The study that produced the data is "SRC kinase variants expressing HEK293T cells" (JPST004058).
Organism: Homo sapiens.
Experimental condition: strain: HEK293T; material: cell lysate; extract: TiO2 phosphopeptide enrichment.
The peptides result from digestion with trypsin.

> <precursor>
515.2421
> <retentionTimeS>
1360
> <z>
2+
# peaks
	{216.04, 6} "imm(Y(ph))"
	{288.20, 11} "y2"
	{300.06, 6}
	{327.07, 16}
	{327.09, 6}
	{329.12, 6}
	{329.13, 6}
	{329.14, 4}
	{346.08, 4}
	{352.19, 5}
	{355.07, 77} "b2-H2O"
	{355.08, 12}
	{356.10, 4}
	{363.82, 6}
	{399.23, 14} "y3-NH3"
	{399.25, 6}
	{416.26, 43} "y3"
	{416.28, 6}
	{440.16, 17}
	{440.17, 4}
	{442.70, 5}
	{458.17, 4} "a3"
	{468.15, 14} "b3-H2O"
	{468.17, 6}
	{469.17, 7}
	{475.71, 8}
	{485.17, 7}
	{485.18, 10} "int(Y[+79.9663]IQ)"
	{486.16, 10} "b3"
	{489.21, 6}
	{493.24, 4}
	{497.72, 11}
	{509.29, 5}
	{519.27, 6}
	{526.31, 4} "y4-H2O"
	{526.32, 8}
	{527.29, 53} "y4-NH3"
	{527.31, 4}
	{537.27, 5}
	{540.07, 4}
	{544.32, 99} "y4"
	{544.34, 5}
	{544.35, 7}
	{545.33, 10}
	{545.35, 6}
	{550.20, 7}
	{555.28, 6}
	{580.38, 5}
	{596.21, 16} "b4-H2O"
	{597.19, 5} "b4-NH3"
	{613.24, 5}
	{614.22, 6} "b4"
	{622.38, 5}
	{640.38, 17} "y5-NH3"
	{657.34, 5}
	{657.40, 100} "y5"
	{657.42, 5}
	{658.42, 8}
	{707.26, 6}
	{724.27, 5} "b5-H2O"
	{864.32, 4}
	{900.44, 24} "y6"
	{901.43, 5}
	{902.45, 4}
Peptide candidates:
#1 EY[+79.9663]IQQLR | 90%
#2 EY[+79.9663]LQQLR | 10%
The I/L forms fit the peaks equally well.
Elemental formula: C42H69N12O16P; Matched intensity: 64%; Measured neutral mass: 1028.470 Da